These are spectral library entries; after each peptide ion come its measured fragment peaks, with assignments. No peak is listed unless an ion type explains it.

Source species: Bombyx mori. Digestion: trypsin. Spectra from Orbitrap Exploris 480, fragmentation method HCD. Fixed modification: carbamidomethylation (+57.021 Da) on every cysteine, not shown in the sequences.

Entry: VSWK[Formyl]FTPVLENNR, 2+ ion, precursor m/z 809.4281
159.0928 73 W immonium
159.1122 3 a2
175.1201 7 y1
187.1092 4 b2
246.1256 5 internal SW-CO
249.1254 3 internal FT
256.1091 3 internal SW-H2O
274.1201 8 internal SW
276.1729 5 internal K[Formyl]F-CO
289.1646 3 y2
304.1678 6 internal K[Formyl]F
343.1786 21 internal WK[Formyl]
355.1780 14 b3-H2O
387.2070 4 internal K[Formyl]FT-H2O
403.2063 10 y3
405.2149 5 internal K[Formyl]FT
412.1999 3 internal SWK[Formyl]-H2O
430.2112 16 internal SWK[Formyl]
490.2495 5 internal WK[Formyl]F
511.2703 4 b4-H2O
529.2796 7 b4
532.2480 9 y4
577.2838 4 internal SWK[Formyl]F
645.3368 11 y5
744.4078 4 y6
824.4320 6 y7-NH3
841.4584 100 y7
942.5068 45 y8
1071.5697 4 y9-H2O
1072.5543 5 y9-NH3
1089.5764 63 y9
1245.6655 23 y10
1431.7495 3 y11
Assignment confidence: highly likely